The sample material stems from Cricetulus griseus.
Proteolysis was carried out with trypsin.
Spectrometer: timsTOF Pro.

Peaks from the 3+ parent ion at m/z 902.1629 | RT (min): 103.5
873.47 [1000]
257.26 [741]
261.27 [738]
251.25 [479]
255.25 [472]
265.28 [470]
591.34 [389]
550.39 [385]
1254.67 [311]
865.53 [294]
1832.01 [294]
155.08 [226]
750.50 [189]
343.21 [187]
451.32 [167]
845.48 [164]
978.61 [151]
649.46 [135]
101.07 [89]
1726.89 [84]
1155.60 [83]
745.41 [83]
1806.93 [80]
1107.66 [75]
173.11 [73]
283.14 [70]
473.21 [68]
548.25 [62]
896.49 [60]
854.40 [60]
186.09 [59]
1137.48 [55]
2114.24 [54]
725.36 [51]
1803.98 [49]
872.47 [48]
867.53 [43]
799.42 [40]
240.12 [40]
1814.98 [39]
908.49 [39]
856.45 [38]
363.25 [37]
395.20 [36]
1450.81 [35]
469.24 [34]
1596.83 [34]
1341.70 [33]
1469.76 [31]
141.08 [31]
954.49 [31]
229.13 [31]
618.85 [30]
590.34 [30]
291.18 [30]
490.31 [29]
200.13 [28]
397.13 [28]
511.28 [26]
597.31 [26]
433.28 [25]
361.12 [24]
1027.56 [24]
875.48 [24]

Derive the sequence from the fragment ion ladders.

Taking the precursor at m/z 902.1629 with its charge of 3+, we get a neutral mass of 2703.467 Da.

y series (read from the C-terminus; start 19.018, water plus a proton):
y1 451.32: +432.30 = K(+304.21)
y2 550.39: +99.07 = V
y3 649.46: +99.07 = V
y4 750.50: +101.04 = T
y5 865.53: +115.03 = D
y6 978.61: +113.08 = L/I
y7 1107.66: +129.05 = E
y 1450.81: +343.15 = an open gap
y 1832.01: +381.20 = an open gap
MH+ minus the last y ion: 872.46 = an open gap

With a proton (1.007) as the starting point, the b ladder from the N-terminus reads:
b 433.28: +432.27 = a gap that could be Q, or A + G, after taking off the terminal +304.21
b 591.34: +158.06 = a gap that could be A + S, or G + T
b 745.41: +154.07 = a gap that could be G + P
b 873.47: +128.06 = Q
b 1027.56: +154.09 = a gap that could be G + P
b 1155.60: +128.04 = Q
b 1254.67: +99.07 = V
b 1341.70: +87.03 = S
b 1469.76: +128.06 = Q

Between the cleavages of b 1469.76 and y 1107.66, by the precursor mass: 128.06 = Q

Result: {432.27}{158.06}{154.07}Q{154.09}QVSQQELDTVVK[TMTpro], incomplete where a mass is shown. Read L as L or I.

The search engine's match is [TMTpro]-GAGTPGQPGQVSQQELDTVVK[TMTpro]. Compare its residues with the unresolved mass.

432.27 Da is [TMTpro]-GA, whose residues add up to 432.266.
158.06 Da is GT, whose residues add up to 158.069.
154.07 Da is PG, whose residues add up to 154.074.
154.09 Da is PG, whose residues add up to 154.074.
The peptide's calculated mass is 2703.469 Da.

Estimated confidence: 99%
Identified fragments: 873.47 [b7]; 591.34 [b4]; 550.39 [y2]; 1254.67 [b11]; 865.53 [y5]; 1832.01 [y14]; 155.08 [int PG]; 750.50 [y4]; 451.32 [y1]; 845.48 [a7]; 978.61 [y6]; 649.46 [y3]; 101.07 [imm(Q)]; 1726.89 [b15]; 1155.60 [b10]; 745.41 [b6]; 1107.66 [y7]; 283.14 [int PGQ]; 896.49 [precursor-NH3³⁺]; 186.09 [int GQ]; 1814.98 [y14-NH3]; 856.45 [b7-NH3]; 1450.81 [y10]; 469.24 [int PGQVS]; 1341.70 [b12]; 1469.76 [b13]; 433.28 [b2]; 1027.56 [b9]